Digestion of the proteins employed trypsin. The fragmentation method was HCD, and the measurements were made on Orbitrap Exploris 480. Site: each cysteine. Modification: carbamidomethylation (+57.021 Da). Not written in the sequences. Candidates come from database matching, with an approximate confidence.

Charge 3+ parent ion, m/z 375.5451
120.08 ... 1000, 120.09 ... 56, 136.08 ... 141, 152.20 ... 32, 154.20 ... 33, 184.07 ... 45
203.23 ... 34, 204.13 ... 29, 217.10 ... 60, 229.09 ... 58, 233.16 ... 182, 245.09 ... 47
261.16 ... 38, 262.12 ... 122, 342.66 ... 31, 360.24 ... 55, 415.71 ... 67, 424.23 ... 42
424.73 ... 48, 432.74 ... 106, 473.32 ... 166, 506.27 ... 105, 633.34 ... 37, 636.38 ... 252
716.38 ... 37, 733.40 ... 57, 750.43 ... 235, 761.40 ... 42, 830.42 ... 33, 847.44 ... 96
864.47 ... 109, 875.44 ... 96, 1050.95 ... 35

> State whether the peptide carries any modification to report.
No modifications to list.

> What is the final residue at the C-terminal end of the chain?
Lysine, K.

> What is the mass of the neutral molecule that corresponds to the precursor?
1123.613 Da, calculated as (m/z − 1.00728) × 3.

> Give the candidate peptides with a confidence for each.
* LFNNYIRGK, probability 0.99

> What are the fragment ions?
immonium F (120.08), immonium Y (136.08), y2+ (204.13), NN internal (229.09), a2+ (233.16), b2+ (261.16), FN internal (262.12), y3+ (360.24), y7-NH3++ (424.23), y7++ (432.74), y4+ (473.32), y8++ (506.27), y5+ (636.38), y6-NH3+ (733.40), y6+ (750.43), y7-NH3+ (847.44), y7+ (864.47)

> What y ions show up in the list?
y2, y3, y4, y5, y6, y7 and y8.